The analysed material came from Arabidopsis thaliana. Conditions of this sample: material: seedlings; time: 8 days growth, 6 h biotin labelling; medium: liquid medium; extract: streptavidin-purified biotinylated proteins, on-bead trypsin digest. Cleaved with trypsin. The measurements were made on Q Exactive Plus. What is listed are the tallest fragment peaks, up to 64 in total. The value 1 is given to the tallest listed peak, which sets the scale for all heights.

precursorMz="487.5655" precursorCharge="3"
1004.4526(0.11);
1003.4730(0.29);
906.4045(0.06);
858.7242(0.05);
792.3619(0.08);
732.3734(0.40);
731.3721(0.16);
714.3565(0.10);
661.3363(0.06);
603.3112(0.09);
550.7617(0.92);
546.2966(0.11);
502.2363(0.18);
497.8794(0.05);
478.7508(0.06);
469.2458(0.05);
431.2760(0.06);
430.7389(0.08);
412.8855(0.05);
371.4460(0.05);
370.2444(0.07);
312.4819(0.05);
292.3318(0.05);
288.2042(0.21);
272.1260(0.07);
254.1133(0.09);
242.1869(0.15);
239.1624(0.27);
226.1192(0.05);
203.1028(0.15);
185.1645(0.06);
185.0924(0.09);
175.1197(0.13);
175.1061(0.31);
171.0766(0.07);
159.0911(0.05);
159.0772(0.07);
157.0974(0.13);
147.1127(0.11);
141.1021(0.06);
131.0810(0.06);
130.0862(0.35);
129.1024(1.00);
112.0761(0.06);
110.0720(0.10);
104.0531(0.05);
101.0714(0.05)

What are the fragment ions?
y1 = 175.1197; y3 = 431.2760; y4 = 546.2966; y5 = 661.3363; y6 = 792.3619; y7 = 906.4045; y8 = 1003.4730; y8²⁺ = 502.2363; y9²⁺ = 550.7617; b2 = 203.1028; b2-H2O = 185.0924; b3-H2O = 272.1260; a2 = 175.1061; imm(Q) = 101.0714; imm(M) = 104.0531

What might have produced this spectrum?
TTSAPPNMDDQKR (prob. 99%)

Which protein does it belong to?
Eukaryotic translation initiation factor 4G (EIF4G, Q76E23), residues 178 to 190; it is shared, with other genes numbering 4.

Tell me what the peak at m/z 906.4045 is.
Peak at m/z 906.4045, assigned y7: the last 7 residues (NMDDQKR), charge 1+.

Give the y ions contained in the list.
y1, y3, y4, y5, y6, y7, y8 and y9.

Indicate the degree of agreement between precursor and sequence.
m/z calculated: 487.5648. Resulting error: +1.5 ppm.